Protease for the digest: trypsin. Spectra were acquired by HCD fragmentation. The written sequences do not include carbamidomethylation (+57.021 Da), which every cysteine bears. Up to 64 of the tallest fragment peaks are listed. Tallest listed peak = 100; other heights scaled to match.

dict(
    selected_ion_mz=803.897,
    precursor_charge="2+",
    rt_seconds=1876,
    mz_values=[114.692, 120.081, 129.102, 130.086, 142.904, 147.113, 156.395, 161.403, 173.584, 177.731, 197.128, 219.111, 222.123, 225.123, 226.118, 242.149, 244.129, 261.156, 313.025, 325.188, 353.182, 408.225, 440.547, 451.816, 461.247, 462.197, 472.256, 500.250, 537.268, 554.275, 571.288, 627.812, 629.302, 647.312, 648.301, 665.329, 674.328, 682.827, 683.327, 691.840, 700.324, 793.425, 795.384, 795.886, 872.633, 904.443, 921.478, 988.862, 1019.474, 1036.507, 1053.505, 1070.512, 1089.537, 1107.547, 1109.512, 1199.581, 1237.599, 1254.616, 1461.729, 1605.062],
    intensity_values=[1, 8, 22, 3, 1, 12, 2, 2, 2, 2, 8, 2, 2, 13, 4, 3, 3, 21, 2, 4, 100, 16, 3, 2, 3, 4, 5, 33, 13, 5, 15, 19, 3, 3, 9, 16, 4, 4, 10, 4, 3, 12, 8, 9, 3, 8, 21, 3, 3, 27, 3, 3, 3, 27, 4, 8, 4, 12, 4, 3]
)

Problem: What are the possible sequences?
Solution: (-17.03)-QIQFADQKQEFNK [firm]

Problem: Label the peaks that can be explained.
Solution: y1 (147.113); y2 (261.156); y3 (408.225); y4 (537.268); y5 (665.329); y6 (793.425); y7 (921.478); y7^2 (461.247); y8 (1036.507); y9 (1107.547); y9^2 (554.275); y10 (1254.616); y10^2 (627.812); y11^2 (691.840); b2 (225.123); b3 (353.182); b4 (500.250); b5 (571.288); b10 (1199.581); y1-18 (129.102); y1-17 (130.086); y2-17 (244.129); y5-18 (647.312); y5-17 (648.301); y7-17 (904.443); y8-17 (1019.474); y9-18 (1089.537); y10-17 (1237.599); y11-18^2 (682.827); y11-17^2 (683.327); b9-17 (1053.505); a2 (197.128); a3 (325.188); a4 (472.256); precursor-17^2 (795.384); int. FA (219.111); int. IQ (242.149); int. QFAD (462.197); imm(F) (120.081); precursor-17^2 M+1 (795.886)

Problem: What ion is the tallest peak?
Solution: Peak at m/z 353.182, assigned b3: the first 3 residues (QIQ), charge 1+.

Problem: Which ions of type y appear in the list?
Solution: y1, y2, y3, y4, y5, y6, y7, y8, y9, y10 and y11.